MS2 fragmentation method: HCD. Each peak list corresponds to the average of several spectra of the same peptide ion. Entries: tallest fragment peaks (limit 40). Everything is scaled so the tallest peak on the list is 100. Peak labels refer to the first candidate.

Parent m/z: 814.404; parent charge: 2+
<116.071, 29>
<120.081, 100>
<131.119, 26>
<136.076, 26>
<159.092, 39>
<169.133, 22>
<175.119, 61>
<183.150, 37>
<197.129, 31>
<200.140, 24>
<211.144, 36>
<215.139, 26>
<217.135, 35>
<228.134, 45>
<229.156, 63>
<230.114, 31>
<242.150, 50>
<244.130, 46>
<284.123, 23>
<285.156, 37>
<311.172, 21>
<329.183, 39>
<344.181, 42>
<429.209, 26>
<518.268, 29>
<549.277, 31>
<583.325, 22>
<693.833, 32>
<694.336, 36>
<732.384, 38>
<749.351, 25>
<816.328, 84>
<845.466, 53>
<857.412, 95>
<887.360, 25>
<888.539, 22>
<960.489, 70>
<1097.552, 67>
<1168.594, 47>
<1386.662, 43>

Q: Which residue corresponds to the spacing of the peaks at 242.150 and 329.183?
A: The step is 87.033; serine (S) has residue mass 87.032 and matches it.

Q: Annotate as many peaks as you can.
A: 175.119 y1 +R, 732.384 y6, 845.466 y7 +L, 960.489 y8 +D, 1097.552 y9 +H, 549.277 y9 2+, 1168.594 y10 +A, 1386.662 y12 +SM, 693.833 y12 2+, 242.150 b2 +LQ, 329.183 b3 +S, 749.351 y13-NH3 2+, 311.172 b3-H2O, 230.114 int QT, 159.092 imm W, 694.336 y12 2+ 13C

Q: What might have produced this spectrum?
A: {"LQSMAHDLAQTAWR": "99%"}

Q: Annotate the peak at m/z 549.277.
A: Peak at m/z 549.277, assigned y9 2+: the last 9 residues (HDLAQTAWR), charge 2+.